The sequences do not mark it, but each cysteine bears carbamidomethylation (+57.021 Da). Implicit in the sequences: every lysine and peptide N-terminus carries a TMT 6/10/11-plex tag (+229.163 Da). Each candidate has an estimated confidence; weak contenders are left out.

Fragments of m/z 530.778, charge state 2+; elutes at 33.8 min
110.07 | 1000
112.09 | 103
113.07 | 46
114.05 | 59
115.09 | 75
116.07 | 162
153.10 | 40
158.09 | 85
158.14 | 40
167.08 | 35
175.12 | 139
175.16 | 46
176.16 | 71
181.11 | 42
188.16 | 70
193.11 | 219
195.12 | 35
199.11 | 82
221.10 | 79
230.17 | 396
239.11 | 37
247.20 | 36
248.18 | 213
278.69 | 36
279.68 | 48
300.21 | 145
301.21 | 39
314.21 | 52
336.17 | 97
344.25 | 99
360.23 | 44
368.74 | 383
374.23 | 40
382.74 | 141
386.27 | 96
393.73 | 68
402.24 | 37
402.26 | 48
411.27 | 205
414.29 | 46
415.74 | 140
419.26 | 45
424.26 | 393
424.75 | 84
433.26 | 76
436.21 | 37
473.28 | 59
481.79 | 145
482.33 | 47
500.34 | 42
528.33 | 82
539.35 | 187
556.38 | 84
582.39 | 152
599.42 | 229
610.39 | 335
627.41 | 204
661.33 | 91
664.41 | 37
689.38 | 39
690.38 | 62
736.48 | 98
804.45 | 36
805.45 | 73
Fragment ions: 116.07 y1 +P, 386.27 b1 +R, 556.38 b3 +LG, 627.41 b4 +A, 314.21 b4 2+, 382.74 b5 2+ +H, 199.11 y2-H3PO4, 336.17 y3-H3PO4, 482.33 b2-NH3, 539.35 b3-NH3, 610.39 b4-NH3, 374.23 b5-NH3 2+, 424.26 b6-H3PO4 2+, 599.42 a4, 481.79 p-H3PO4 2+, 110.07 immonium H, 112.09 immonium R-NH3, 230.17 tag ion
Sequence: RLGAHT(ph)P
Certainty: 98%
Formula: C40[13C]4H75N13[15N]O14P
Calculated monoisotopic mass: 1059.5429 Da
Explained intensity: 50%
Cleavages seen: 5 of 6
Protein: Amyloid beta precursor protein binding family B member 1 (APBB1, O00213)
Species: Homo sapiens
Precursor neutral mass: 1059.541 Da

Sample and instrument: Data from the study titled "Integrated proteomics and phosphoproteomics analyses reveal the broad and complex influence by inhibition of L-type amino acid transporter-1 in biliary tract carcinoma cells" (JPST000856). The biological material was derived from Homo sapiens. Conditions of this sample: strain: KKU-213; material: biliary tract cancer cells; extract: IMAC phosphopeptide enrichment. Enzyme: trypsin. These spectra were measured on Q Exactive.